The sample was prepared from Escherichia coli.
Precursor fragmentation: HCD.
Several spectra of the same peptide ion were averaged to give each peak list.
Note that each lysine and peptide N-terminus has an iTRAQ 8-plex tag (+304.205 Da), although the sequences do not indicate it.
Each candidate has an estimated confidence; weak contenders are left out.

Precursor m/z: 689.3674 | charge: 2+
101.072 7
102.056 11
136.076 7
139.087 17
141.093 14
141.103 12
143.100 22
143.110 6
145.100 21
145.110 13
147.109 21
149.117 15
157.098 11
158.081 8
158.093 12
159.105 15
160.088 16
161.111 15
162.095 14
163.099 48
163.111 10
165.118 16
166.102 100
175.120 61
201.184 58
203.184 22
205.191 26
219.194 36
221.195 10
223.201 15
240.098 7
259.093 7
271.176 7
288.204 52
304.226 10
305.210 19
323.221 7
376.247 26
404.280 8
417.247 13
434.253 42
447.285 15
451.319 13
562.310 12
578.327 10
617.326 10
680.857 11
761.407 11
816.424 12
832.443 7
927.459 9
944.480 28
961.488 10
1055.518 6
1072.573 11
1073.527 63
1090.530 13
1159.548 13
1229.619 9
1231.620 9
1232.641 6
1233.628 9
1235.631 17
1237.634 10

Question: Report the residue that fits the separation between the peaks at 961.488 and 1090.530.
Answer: Measured gap 129.042 versus residue mass 129.043: a match to glutamate (E).

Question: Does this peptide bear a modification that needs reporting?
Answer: Nope.

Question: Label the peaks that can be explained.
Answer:
- 101.072: imm Q
- 102.056: imm E
- 158.093: y(1)-NH3
- 175.120: y(1)
- 271.176: y(2)-NH3
- 288.204: y(2)
- 305.210: intact tag
- 417.247: y(3)
- 434.253: b(1)
- 562.310: b(2)
- 617.326: y(5)
- 680.857: precursor-NH3^2
- 761.407: b(4)
- 816.424: y(7)
- 832.443: b(5)
- 927.459: y(8)-NH3
- 944.480: y(8)
- 961.488: b(6)
- 1073.527: b(7)-NH3
- 1090.530: b(7)

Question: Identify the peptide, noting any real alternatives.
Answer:
1) EQQAAEELR (very high)